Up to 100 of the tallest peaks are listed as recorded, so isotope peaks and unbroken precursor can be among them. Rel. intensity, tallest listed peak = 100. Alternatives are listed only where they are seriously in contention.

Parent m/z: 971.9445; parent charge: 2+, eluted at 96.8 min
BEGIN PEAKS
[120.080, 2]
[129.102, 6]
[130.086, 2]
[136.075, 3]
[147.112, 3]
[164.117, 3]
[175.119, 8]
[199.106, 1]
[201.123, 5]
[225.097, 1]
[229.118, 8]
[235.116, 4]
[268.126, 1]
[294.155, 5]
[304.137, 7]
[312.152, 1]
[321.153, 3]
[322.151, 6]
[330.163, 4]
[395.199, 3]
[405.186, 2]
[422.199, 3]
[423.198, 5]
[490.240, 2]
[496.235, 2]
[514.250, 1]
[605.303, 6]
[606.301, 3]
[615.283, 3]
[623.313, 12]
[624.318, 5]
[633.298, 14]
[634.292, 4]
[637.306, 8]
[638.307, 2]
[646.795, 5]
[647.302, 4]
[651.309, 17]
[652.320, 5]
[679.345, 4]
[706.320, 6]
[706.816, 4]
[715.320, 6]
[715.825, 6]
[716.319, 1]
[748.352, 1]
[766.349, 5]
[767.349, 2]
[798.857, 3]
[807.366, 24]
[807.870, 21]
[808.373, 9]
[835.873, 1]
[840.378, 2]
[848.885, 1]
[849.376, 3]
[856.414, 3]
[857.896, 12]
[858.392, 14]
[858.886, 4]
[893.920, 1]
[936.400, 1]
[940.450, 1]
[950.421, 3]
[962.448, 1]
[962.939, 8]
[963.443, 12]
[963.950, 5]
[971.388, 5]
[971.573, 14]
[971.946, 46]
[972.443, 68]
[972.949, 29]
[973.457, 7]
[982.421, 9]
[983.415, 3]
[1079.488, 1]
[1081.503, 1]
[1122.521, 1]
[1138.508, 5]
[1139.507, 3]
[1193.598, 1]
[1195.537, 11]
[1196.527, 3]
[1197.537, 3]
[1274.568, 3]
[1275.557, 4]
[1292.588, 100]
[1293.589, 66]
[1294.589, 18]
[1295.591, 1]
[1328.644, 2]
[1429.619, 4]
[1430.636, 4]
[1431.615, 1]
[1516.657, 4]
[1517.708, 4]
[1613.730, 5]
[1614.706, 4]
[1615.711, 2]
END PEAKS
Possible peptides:
1. VETPSHPGGVSEEFWER 99%
Modified residues: none
Chemical formula: C86H123N23O29
Monoisotopic mass: 1941.8857 Da
Precursor mass error: -5.8 ppm
Matched intensity: 82%
Neutral mass: 1941.874 Da
Order not fixed by the main ion series: V1-E2, S11-E12, W15-E16
Assignments: y1 +R 175.119 | y3 +WE 490.240 | y4 +F 637.306 | y5 +E 766.349 | y7 +SE 982.421 | y8 +V 1081.503 | y9 +G 1138.508 | y10 +G 1195.537 | y11 +P 1292.588 | y11(2+) 646.795 | y12(2+) +H 715.320 | y13 +S 1516.657 | y14 +P 1613.730 | y14(2+) 807.366 | y15(2+) +T 857.896 | b2 +VE 229.118 | b3 +T 330.163 | b5 +PS 514.250 | b6 +H 651.309 | b7 +P 748.352 | y11-H2O 1274.568 | y11-NH3 1275.557 | y12-H2O(2+) 706.320 | y14-NH3(2+) 798.857 | y15-H2O(2+) 848.885 | y15-NH3(2+) 849.376 | b3-H2O 312.152 | b5-H2O 496.235 | b6-H2O 633.298 | a2 201.123 | a6 623.313 | precursor-H2O(2+) 962.939 | precursor-NH3(2+) 963.443 | precursor(2+) 971.946 | int(TP) 199.106 | int(SH) 225.097 | int(HP) 235.116 | int(PSH) 322.151 | int(TPSH) 423.198 | imm. F 120.080 | a6 13C 624.318 | y4 13C 638.307 | y11(2+) 13C 647.302 | y12-H2O(2+) 13C 706.816 | y12(2+) 13C 715.825 | y5 13C 767.349 | y14(2+) 13C 807.870 | y14(2+) 13C2 808.373 | y15(2+) 13C 858.392 | precursor-NH3(2+) 13C 963.950 | precursor(2+) 13C 972.443 | precursor(2+) 13C2 972.949 | precursor(2+) 13C3 973.457 | y9 13C 1139.507 | y11 13C 1293.589 | y11 13C2 1294.589 | y11 13C3 1295.591

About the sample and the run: The sample originates from Homo sapiens. Conditions of this sample: run type: fraction series; strain: HEK293; material: cells; dose: 250 µg peptide; fraction: 03. Protein digestion was performed with trypsin. Fragmentation method: HCD.